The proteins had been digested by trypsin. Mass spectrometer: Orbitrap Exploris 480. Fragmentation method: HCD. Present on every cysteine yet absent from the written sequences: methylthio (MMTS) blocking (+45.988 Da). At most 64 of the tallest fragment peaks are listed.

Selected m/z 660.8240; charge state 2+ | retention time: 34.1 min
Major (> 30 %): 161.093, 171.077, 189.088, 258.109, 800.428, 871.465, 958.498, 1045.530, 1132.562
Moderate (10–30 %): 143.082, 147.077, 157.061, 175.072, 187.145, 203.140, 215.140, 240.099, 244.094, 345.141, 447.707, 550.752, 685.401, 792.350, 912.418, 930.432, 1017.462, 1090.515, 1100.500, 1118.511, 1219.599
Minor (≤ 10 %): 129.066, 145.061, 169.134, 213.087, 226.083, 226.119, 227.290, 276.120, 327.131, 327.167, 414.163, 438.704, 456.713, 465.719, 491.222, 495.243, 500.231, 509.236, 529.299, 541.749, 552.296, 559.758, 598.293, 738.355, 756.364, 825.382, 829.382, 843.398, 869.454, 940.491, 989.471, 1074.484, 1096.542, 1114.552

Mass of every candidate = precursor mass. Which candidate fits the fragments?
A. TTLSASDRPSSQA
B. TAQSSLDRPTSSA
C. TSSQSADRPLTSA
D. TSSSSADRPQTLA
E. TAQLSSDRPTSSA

(D)

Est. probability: 99%
Labelled peaks: [(147.077, "internal SS-CO"), (157.061, "internal SS-H2O"), (161.093, "a2"), (171.077, "b2-H2O"), (175.072, "internal SS"), (187.145, "internal TL-CO"), (189.088, "b2"), (203.140, "y2"), (215.140, "internal TL"), (226.119, "internal PQ"), (258.109, "b3-H2O"), (276.120, "b3"), (327.167, "internal PQT"), (345.141, "b4-H2O"), (500.231, "b10-H2O++"), (509.236, "b10++"), (529.299, "y5"), (550.752, "b11-H2O++"), (559.758, "b11++"), (685.401, "y6"), (792.350, "b8"), (800.428, "y7"), (871.465, "y8"), (940.491, "y9-H2O"), (958.498, "y9"), (989.471, "a10"), (1017.462, "b10"), (1045.530, "y10"), (1090.515, "a11"), (1100.500, "b11-H2O"), (1114.552, "y11-H2O"), (1118.511, "b11"), (1132.562, "y11"), (1219.599, "y12")]